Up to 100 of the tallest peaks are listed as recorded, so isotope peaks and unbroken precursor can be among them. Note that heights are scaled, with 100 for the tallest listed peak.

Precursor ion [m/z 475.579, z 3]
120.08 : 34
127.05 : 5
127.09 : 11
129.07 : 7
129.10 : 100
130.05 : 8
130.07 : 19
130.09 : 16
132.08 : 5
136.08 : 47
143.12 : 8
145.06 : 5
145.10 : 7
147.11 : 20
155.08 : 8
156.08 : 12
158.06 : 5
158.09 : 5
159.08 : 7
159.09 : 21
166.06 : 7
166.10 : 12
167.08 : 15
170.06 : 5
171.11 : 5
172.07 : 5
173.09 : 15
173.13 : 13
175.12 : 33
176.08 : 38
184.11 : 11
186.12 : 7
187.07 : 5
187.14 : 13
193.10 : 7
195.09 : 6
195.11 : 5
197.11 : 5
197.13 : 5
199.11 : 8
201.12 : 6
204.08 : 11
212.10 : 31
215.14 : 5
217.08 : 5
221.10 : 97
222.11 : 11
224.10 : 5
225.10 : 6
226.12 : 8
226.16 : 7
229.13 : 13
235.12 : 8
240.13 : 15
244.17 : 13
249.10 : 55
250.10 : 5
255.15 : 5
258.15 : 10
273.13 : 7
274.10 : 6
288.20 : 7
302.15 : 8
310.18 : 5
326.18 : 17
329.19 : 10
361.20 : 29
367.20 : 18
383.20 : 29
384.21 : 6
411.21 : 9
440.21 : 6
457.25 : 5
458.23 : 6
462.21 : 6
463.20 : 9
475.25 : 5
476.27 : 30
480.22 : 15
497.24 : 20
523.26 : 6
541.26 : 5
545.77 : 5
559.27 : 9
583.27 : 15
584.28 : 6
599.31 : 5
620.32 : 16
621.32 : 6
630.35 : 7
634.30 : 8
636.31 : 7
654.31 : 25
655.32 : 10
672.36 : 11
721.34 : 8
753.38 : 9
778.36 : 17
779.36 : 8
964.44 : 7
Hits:
1) AEKETIVASEGYK (confident, 99%)
Modifications: none | Chemical formula: C62H101N15O23 | Share of listed intensity explained: 34% | Bond coverage: 8 of 12 | Residues whose order the peaks leave open: A1-E4, S9-E10
Fragment matches:
129.10 → y1-H2O
130.09 → y1-NH3
136.08 → Y immonium
147.11 → y1
173.09 → a2
221.10 → b4-NH3++
240.13 → int. VAS-H2O
258.15 → int. VAS
274.10 → int. SEG
310.18 → y2
367.20 → y3
440.21 → b4-H2O
458.23 → b4
541.26 → b5-H2O
559.27 → b5
583.27 → y5
584.28 → y5 13C
654.31 → y6
655.32 → y6 13C
672.36 → b6
753.38 → y7

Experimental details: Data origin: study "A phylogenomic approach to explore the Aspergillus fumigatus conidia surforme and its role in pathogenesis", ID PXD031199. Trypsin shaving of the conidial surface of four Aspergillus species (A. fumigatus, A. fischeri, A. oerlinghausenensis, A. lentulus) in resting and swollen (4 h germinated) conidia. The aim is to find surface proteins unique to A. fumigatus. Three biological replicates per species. Conditions of this sample: material: conidial surface peptides (trypsin shaving); medium: potato dextrose agar. Proteins were digested with trypsin. What were the spectra measured on? Q Exactive HF.